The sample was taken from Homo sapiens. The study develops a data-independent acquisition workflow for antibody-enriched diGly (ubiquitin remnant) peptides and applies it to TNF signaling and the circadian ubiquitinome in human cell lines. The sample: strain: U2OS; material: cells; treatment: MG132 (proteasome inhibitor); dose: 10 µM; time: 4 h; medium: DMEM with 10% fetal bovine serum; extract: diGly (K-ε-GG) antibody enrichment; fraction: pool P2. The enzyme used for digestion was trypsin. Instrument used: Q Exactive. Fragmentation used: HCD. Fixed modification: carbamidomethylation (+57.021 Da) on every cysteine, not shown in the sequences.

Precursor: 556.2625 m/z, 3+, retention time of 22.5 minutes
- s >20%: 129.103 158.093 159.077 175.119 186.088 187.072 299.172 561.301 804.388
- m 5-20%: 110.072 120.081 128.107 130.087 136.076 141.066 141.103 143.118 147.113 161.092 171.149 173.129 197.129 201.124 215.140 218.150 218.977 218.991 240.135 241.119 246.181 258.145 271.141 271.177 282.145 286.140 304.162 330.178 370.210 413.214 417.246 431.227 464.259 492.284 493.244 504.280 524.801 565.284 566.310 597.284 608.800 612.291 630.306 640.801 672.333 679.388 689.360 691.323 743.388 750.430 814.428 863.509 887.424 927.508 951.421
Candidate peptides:
1. DAVTSK[GG]M[Oxidation]DQGSIER, firm
Calculated monoisotopic mass: 1665.7628 Da | Source protein: Nipped-B-like protein (NIPBL, Q6KC79) | Observed mass: 1665.766 Da
Peak identities: 175.119 [y1]; 304.162 [y2]; 417.246 [y3]; 504.280 [y4]; 561.301 [y5]; 689.360 [y6]; 804.388 [y7]; 951.421 [y8]; 597.284 [y9^2]; 640.801 [y10^2]; 691.323 [y11^2]; 187.072 [b2]; 286.140 [b3]; 158.093 [y1-NH3]; 672.333 [y6-NH3]; 887.424 [y8-CH4SO]; 565.284 [y9-CH4SO^2]; 608.800 [y10-CH4SO^2]; 159.077 [a2]; 258.145 [a3]; 173.129 [internal-VT-CO]; 201.124 [internal-VT]; 330.178 [internal-SK[GG]]; 413.214 [internal-TSK[GG]-H2O]; 431.227 [internal-TSK[GG]]
Probably co-isolated: NALALHAQM[Oxidation]K/2 at m/z 556.80, with 147.113 [y1]; 186.088 [b2]; 299.172 [b3]; 370.210 [b4]; 493.244 [y4]; 630.306 [y5]; 743.388 [y6]; 814.428 [y7]; 927.508 [y8]